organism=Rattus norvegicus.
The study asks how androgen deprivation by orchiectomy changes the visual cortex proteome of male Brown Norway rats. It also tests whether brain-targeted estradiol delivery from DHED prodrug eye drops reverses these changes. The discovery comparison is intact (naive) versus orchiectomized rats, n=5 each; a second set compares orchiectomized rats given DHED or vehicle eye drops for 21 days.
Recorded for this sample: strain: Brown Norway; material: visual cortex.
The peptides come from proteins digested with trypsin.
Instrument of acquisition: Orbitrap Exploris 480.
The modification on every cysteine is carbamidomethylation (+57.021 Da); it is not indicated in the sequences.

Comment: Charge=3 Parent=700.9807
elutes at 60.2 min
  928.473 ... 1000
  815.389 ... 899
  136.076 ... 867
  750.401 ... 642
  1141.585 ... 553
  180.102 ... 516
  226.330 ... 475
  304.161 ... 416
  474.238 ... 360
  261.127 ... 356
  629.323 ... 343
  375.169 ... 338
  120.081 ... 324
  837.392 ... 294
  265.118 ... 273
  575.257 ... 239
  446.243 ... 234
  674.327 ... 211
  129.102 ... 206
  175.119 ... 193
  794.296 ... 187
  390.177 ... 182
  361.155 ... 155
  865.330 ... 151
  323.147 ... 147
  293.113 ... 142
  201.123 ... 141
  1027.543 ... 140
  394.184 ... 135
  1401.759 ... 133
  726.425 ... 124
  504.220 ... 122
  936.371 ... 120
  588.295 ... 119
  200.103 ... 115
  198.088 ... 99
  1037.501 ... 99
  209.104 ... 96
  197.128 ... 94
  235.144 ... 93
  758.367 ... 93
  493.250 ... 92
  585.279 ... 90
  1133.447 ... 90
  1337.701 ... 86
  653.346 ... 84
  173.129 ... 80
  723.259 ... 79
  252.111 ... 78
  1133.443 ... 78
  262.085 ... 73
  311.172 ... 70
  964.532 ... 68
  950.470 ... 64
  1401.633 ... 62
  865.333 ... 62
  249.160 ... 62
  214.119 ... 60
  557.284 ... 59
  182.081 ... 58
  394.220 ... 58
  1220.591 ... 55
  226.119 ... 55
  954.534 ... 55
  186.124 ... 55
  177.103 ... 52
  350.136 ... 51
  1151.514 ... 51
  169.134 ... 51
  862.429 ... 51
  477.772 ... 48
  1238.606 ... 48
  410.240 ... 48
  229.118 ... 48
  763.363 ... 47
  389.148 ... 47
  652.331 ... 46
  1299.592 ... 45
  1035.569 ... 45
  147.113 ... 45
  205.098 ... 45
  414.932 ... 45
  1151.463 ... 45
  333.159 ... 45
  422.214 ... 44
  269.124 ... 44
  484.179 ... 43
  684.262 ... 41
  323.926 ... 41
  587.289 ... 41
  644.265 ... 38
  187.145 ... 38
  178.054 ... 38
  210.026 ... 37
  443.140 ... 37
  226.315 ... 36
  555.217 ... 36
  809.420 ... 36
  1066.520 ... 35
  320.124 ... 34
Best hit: YEGSGDGGAAAQSLYVANHAY
Confidence: 0.99
Modifications: none; Calculated monoisotopic mass: 2099.9185 Da; Precursor error: +0.9 ppm; Share of listed intensity explained: 25%; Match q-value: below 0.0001; Organism: Rattus norvegicus; Order not fixed by the main ion series: Y1-E2, S4-G8, H19-A20
Fragment assignments:
182.08  y1
390.18  y3
504.22  y4
575.26  y5
674.33  y6
837.39  y7
950.47  y8
1037.50  y9
293.11  b2
350.14  b3
723.26  b8
794.30  b9
865.33  b10
936.37  b11
1151.46  b13
1133.45  b13-H2O
265.12  a2
200.10  GAA internal
214.12  AAA internal
323.15  ANH internal
394.18  ANHA internal
422.21  VANH internal
136.08  Y immonium
Likely also present: IM(ox)NVIGEPIDER/2 at m/z 701.36, with y1 175.12, b2 261.13, y2 304.16, b3 375.17, b4 474.24, y5 629.32, y6 758.37, y7 815.39, y8 928.47, y9 1027.54, y10 1141.59